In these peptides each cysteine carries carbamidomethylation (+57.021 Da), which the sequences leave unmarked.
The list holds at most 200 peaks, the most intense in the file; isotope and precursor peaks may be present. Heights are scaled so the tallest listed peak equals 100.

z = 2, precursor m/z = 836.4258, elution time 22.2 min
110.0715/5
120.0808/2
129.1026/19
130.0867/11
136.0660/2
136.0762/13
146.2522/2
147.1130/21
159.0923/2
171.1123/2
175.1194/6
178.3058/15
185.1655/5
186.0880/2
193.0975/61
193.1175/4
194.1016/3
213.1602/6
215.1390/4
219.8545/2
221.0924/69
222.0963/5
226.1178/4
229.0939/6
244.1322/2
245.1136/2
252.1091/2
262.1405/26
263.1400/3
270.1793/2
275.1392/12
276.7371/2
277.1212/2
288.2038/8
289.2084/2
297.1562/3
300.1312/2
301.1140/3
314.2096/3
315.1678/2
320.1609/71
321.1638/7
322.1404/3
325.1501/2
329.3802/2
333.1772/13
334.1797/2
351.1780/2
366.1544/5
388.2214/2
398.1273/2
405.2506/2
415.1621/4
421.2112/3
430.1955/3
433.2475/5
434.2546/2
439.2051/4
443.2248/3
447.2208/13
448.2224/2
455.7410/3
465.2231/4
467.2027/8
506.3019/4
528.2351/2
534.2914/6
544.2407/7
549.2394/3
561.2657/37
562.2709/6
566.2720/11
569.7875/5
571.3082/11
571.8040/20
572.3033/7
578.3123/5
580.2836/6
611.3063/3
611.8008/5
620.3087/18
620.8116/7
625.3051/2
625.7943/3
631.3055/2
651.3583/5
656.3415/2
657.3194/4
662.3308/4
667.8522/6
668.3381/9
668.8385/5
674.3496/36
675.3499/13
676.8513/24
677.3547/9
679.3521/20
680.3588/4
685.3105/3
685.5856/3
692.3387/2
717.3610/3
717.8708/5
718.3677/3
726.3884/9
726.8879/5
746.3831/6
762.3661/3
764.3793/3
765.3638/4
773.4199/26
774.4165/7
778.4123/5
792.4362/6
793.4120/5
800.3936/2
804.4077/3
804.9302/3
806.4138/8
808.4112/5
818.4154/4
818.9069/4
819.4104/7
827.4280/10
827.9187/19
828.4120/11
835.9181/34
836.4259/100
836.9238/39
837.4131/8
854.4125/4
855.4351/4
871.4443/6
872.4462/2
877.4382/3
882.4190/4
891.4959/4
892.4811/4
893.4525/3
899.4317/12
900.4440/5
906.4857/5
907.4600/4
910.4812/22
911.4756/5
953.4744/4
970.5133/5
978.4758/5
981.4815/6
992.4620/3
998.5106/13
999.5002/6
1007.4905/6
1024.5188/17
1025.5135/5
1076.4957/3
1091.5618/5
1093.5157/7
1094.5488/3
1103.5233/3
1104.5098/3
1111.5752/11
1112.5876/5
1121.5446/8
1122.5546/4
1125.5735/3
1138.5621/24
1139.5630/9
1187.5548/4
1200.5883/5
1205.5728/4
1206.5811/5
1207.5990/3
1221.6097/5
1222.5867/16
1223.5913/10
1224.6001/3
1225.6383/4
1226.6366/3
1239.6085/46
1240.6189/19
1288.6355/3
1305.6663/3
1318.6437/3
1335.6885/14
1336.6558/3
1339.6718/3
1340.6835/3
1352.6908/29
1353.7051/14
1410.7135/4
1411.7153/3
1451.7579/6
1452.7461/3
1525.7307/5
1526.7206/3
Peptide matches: {"GYVLTNNHVINNADK": "99%"}
Theoretical neutral mass: 1670.8376 Da
Precursor error: -0.4 ppm
Matched intensity: 73%
Backbone bonds with an ion: 13 of 14
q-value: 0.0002
Assignments: imm H (110.0715), y1-H2O+ (129.1026), y1-NH3+ (130.0867), imm Y (136.0762), y1+ (147.1130), int. VL-CO (185.1655), int. NA (186.0880), a2+ (193.0975), a2+ M+1 (194.1016), int. VL (213.1602), int. LT (215.1390), b2+ (221.0924), b2+ M+1 (222.0963), int. NN (229.0939), y2-H2O+ (244.1322), y2-NH3+ (245.1136), int. NH (252.1091), y2+ (262.1405), int. YV (263.1400), int. NNA (300.1312), int. NAD (301.1140), int. VLT (314.2096), y3-H2O+ (315.1678), b3+ (320.1609), b3+ M+1 (321.1638), y3+ (333.1772), y3+ M+1 (334.1797), int. NHV (351.1780), int. NNH (366.1544), a4+ (405.2506), y4-NH3+ (430.1955), b4+ (433.2475), b4+ M+1 (434.2546), int. LTNN (443.2248), y4+ (447.2208), y4+ M+1 (448.2224), y8++ (455.7410), int. NNHV (465.2231), int. TNNH (467.2027), a5+ (506.3019), b5+ (534.2914), y5-NH3+ (544.2407), y5+ (561.2657), y5+ M+1 (562.2709), y10++ (569.7875), y11-H2O++ (611.3063), y11-NH3++ (611.8008), y11++ (620.3087), y11++ M+1 (620.8116), b6-NH3+ (631.3055), y6-H2O+ (656.3415), y6-NH3+ (657.3194), y12-H2O++ (667.8522), y12-NH3++ (668.3381), y12-NH3++ M+1 (668.8385), y6+ (674.3496), y6+ M+1 (675.3499), y12++ (676.8513), y12++ M+1 (677.3547), y13-NH3++ (717.8708), y13-NH3++ M+1 (718.3677), y13++ (726.3884), y13++ M+1 (726.8879), y7+ (773.4199), y7+ M+1 (774.4165), prec-H2O++ (827.4280), prec-NH3++ (827.9187), prec++ (836.4259), prec++ M+1 (836.9238), a8+ (871.4443), a8+ M+1 (872.4462), b8-NH3+ (882.4190), y8-NH3+ (893.4525), b8+ (899.4317), y8+ (910.4812), a9+ (970.5133), b9-NH3+ (981.4815), b9+ (998.5106), y9-NH3+ (1007.4905), y9+ (1024.5188), y9+ M+1 (1025.5135), b10-NH3+ (1094.5488), b10+ (1111.5752), b10+ M+1 (1112.5876), y10-NH3+ (1121.5446), y10-NH3+ M+1 (1122.5546), y10+ (1138.5621), y10+ M+1 (1139.5630), y11-H2O+ (1221.6097), y11-NH3+ (1222.5867), y11-NH3+ M+1 (1223.5913), y11-NH3+ M+2 (1224.6001), b11+ (1225.6383), b11+ M+1 (1226.6366), y11+ (1239.6085), y11+ M+1 (1240.6189), y12-NH3+ (1335.6885), b12+ (1339.6718), b12+ M+1 (1340.6835), y12+ (1352.6908), y12+ M+1 (1353.7051), b13+ (1410.7135), b13+ M+1 (1411.7153), y13+ (1451.7579), b14+ (1525.7307)

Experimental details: The peptides come from proteins digested with trypsin. Acquisition: HCD on Orbitrap Fusion Lumos.